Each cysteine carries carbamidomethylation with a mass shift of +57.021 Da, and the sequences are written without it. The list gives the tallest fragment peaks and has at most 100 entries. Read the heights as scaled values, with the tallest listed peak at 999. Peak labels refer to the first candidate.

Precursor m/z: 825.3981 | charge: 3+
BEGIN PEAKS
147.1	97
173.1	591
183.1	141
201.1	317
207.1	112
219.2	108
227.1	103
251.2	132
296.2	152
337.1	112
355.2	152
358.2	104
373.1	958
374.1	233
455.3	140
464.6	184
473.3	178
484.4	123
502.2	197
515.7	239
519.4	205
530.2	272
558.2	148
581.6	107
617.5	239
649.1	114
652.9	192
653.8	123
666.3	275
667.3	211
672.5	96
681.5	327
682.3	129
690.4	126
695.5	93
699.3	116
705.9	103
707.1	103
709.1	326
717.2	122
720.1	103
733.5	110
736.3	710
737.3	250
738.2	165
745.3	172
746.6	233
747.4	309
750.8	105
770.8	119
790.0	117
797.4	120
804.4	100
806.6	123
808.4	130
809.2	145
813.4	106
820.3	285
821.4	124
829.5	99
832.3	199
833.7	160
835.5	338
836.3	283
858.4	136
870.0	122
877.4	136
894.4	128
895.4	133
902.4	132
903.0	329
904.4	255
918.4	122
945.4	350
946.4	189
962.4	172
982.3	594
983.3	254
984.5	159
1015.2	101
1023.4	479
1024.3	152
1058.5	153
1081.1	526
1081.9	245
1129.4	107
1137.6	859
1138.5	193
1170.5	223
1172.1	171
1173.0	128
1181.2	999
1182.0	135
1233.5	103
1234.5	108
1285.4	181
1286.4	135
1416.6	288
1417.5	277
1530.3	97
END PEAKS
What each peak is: y1 147.1, y3 373.1, y4 502.2, y5 649.1, y6 736.3, y7 835.5, y8 982.3, y10 1170.5, y12 1416.6, y12²⁺ 709.1, y15²⁺ 902.4, y17²⁺ 1023.4, y18²⁺ 1081.1, y19²⁺ 1137.6, y20²⁺ 1181.2, b2 201.1, b5 558.2, b7 808.4, b8 945.4, b8²⁺ 473.3, b9 1058.5, b11²⁺ 652.9, b12²⁺ 681.5, b14²⁺ 820.3, b15²⁺ 870.0, y3-H2O 355.2, b2-H2O 183.1, b16-H2O²⁺ 904.4, a2 173.1, a5 or b9²⁺ 530.2, y3 isotope 374.1, y6 isotope 737.3, b8 isotope 946.4, y8 isotope 983.3, y12 isotope 1417.5
Call: LSLDEIHHIMDGMFVSFEPEK
Match confidence: 0.99
Modified residues: none | Mass error: +2.7 ppm | Cleavages seen: 18 of 20 | Protein's organism: Filifactor alocis | Measured neutral mass: 2473.172 Da

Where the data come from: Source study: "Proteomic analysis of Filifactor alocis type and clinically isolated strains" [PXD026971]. Sample from Filifactor alocis. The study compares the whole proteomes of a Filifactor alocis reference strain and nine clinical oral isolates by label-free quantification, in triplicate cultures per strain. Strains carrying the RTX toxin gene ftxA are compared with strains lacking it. The sample: material: cells; medium: fastidious anaerobe agar; time: 3 days; extract: tryptic digest (PreOmics iST). The digest was prepared with trypsin. Instrument = Orbitrap Fusion; fragmentation = HCD. Fragments were measured at unit resolution, so match them within 0.5 m/z.